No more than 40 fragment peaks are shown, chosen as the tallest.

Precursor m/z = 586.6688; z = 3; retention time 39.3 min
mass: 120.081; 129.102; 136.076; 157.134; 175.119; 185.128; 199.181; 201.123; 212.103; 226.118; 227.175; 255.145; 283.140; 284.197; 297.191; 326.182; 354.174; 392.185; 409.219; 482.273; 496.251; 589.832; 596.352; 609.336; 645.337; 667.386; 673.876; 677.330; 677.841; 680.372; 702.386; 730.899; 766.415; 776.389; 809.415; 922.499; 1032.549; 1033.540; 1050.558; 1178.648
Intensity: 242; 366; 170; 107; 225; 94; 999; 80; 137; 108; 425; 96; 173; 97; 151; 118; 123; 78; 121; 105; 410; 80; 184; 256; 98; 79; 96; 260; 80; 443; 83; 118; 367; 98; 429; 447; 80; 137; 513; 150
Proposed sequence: LLAGGPAKQLEALSYAR
Assignment confidence: almost certain, 99%
PTMs: none | Molecular formula: C79H132N22O23 | Theoretical neutral mass: 1756.9836 Da | Error: +0.6 ppm | Share of listed intensity explained: 76% | Backbone bonds with an ion: 13 of 16
Peak annotations: 136.076 -> imm(Y), 157.134 -> internal-LA-CO, 175.119 -> y1, 185.128 -> internal-LA, 199.181 -> a2, 201.123 -> internal-LS, 212.103 -> internal-GGP, 226.118 -> internal-GPA, 227.175 -> b2, 283.140 -> internal-AGGP, 297.191 -> internal-PAK, 409.219 -> y3, 496.251 -> y4, 589.832 -> y10++, 609.336 -> y5, 673.876 -> y12++, 680.372 -> y6, 702.386 -> y13++, 730.899 -> y14++, 766.415 -> y15++, 809.415 -> y7, 922.499 -> y8, 1032.549 -> y9-H2O, 1033.540 -> y9-NH3, 1050.558 -> y9, 1178.648 -> y10

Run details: The sample: run type: standard. Fragmented by HCD. Material: synthetic peptides.